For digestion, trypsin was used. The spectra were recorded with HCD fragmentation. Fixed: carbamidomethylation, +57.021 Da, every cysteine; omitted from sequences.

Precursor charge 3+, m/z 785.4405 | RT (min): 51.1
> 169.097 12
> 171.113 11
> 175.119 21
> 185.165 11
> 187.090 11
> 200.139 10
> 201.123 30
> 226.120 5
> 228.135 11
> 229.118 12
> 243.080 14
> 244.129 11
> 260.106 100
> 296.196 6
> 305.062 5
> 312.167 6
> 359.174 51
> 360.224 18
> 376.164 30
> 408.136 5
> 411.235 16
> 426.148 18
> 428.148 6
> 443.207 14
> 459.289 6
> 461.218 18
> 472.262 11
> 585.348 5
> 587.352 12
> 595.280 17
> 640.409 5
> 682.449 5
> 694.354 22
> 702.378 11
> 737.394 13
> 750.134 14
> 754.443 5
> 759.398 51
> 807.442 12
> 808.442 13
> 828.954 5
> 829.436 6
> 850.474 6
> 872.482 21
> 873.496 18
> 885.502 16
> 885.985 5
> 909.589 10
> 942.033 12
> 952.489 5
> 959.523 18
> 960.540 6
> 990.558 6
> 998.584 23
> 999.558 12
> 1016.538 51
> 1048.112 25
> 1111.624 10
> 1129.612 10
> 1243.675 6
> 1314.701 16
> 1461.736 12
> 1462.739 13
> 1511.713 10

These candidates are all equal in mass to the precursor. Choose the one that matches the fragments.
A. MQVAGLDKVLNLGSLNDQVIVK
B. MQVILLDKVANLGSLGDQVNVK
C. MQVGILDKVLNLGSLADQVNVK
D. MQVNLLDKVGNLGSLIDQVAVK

Answer: B (MQVILLDKVANLGSLGDQVNVK). Matches among the b and y ions: 4 for A, 20 for B, 9 for C and 4 for D.

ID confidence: firm
Matched peaks: internal VA = 171.113 | internal QV-28 = 200.139 | internal SL = 201.123 | internal QV = 228.135 | internal LD = 229.118 | b2-17 = 243.080 | internal DK = 244.129 | b2 = 260.106 | b3 = 359.174 | y3 = 360.224 | y4 = 459.289 | b4 = 472.262 | b5 = 585.348 | y5 = 587.352 | y6 = 702.378 | y7 = 759.398 | y16^2+ = 828.954 | y8 = 872.482 | y17^2+ = 885.502 | y18^2+ = 942.033 | y9 = 959.523 | y19^2+ = 998.584 | y10 = 1016.538 | y20^2+ = 1048.112 | y11-18 = 1111.624 | y11 = 1129.612 | y12 = 1243.675 | y13 = 1314.701